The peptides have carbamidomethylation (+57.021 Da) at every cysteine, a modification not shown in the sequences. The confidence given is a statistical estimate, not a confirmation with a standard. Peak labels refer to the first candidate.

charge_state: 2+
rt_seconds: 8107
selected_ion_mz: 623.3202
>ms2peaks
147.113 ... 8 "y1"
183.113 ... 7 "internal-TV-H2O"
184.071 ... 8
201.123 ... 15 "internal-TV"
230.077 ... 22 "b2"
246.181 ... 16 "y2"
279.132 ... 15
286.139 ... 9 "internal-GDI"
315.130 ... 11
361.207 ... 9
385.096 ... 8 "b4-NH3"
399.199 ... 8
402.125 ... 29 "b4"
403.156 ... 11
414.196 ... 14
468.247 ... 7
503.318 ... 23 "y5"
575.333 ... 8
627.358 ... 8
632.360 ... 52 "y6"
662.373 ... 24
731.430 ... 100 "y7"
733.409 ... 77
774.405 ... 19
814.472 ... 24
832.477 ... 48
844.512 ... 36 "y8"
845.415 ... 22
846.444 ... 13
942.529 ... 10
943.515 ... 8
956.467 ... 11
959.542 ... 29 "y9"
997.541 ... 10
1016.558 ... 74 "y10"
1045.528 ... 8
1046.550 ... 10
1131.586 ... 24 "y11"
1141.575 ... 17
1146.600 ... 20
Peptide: NDGDIVEGTVVK (confidence 99%)
Formula: C52H88N14O21 | Monoisotopic mass: 1244.6248 Da | Mass error: +0.8 ppm | Cleavages seen: 9 of 11 | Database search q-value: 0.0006 | Specificity: one end was not made by the enzyme

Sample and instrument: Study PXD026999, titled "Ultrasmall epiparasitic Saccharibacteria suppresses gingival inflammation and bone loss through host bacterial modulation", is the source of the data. Sample: Schaalia odontolytica. Recorded for this sample: material: cell wall; medium: brain heart infusion (BHI) broth; time: 24 h growth; extract: mutanolysin-released cell wall proteins. Digested with trypsin. MS used: Orbitrap Fusion.